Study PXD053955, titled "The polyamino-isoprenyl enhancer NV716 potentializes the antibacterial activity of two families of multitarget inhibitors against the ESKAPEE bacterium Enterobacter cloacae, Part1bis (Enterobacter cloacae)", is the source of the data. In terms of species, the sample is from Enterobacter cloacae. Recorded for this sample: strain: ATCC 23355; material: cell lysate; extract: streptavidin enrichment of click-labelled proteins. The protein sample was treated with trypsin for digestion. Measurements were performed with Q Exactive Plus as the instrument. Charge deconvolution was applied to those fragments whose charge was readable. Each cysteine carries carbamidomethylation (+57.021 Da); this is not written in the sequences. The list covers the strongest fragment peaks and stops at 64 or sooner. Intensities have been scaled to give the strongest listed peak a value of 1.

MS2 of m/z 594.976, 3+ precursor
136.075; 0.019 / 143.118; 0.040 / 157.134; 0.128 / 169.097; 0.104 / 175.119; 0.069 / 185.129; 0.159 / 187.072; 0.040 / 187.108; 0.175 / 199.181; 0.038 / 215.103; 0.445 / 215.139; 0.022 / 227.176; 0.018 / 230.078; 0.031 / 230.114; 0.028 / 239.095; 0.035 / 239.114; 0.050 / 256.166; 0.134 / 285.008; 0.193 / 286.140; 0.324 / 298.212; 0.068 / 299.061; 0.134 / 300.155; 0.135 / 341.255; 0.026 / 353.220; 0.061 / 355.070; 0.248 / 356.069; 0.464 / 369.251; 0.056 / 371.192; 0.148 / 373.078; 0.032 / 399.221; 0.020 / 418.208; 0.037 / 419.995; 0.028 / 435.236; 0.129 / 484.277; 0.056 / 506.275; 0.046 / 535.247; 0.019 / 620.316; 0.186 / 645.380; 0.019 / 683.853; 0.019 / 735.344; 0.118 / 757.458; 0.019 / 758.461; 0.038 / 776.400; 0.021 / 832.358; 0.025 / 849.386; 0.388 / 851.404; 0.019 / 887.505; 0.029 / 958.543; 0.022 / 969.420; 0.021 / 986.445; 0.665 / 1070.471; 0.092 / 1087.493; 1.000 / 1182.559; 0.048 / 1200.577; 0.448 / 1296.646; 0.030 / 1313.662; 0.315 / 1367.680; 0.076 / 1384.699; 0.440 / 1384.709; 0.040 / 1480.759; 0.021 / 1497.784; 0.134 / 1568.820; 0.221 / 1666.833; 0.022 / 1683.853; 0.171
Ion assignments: 175.119 (y1 +R), 435.236 (y3 +PY), 506.275 (y4 +A), 620.316 (y5 +N), 735.344 (y6 +D), 849.386 (y7 +N), 986.445 (y8 +H), 1087.493 (y9 +T), 1200.577 (y10 +I), 1313.662 (y11 +L), 1384.699 (y12 +A), 1497.784 (y13 +L), 1568.820 (y14 +A), 1683.853 (y15 +D), 215.103 (b2 +VD), 286.140 (b3 +A), 399.221 (b4 +L), 418.208 (y3-NH3), 832.358 (y7-NH3), 969.420 (y8-NH3), 1070.471 (y9-NH3), 535.247 (y9-H2O 2+), 1182.559 (y10-H2O), 1296.646 (y11-NH3), 1367.680 (y12-NH3), 683.853 (y12-H2O 2+), 1480.759 (y13-NH3), 776.400 (y14-NH3 2+), 1666.833 (y15-NH3), 187.108 (a2), 157.134 (int. AL-CO), 169.097 (int. AP), 185.129 (int. AL), 187.072 (int. DA), 199.181 (int. LI-CO), 215.139 (int. IT), 227.176 (int. LI), 230.078 (int. ND), 239.114 (int. TH), 256.166 (int. ALA), 298.212 (int. LAL), 300.155 (int. DAL), 369.251 (int. ALAL), 371.192 (int. DALA), 136.075 (Imm-Y)
Proposed peptides:
1. VDALALITHNDNAPYR | near certain
Modifications: none
Chemical formula: C78H123N23O25
Theoretical neutral mass: 1781.9060 Da
Share of listed intensity explained: 82%
Bonds covered: 14 of 15
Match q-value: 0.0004
Source protein: Elongation factor 4 (lepA, A0A7H8UED1)
Location: 492-507
Measured neutral mass: 1781.906 Da